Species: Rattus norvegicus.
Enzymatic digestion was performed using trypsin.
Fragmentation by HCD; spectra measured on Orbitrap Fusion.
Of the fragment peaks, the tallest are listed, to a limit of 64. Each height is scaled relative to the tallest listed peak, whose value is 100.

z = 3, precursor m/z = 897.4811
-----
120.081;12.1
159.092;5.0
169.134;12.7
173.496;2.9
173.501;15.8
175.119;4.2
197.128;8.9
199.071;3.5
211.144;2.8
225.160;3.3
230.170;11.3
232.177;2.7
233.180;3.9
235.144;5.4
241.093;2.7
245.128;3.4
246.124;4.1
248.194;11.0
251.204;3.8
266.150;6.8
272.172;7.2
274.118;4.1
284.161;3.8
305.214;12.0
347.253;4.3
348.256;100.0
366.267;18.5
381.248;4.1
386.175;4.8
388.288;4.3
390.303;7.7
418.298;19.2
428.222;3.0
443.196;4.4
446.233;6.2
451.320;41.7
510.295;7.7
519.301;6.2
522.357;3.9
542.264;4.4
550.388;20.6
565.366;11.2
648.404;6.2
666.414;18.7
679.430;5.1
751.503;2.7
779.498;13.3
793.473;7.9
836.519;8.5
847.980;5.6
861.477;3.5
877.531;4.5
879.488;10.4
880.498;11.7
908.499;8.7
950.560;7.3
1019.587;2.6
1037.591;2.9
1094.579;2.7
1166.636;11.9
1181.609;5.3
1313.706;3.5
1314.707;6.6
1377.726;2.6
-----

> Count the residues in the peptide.
Residue count: 18.

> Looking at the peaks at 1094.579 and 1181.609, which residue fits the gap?
With a residue mass of 87.032, serine (S) matches the gap of 87.030.

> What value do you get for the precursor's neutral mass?
2689.421 Da, found by subtracting 1.00728 from the m/z and multiplying the difference by 3.

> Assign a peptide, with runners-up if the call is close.
1. [TMTpro]-IFTLGNSEFPVSWDNEVK[TMTpro]	firm

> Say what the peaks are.
451.320 y1; 550.388 y2; 418.298 b1; 666.414 b3; 779.498 b4; 120.081 imm. F; 305.214 cleaved tag; 1166.636 b8; 565.366 b2; 908.499 y5; 836.519 b5; 793.473 y4; 390.303 a1; 950.560 b6; 266.150 int PVS-H2O; 648.404 b3-H2O; 1181.609 y7; 679.430 y3; 159.092 imm. W; 284.161 int PVS; 1313.706 b9; 1037.591 b7; 1094.579 y6; 751.503 a4; 1377.726 y9; 1019.587 b7-H2O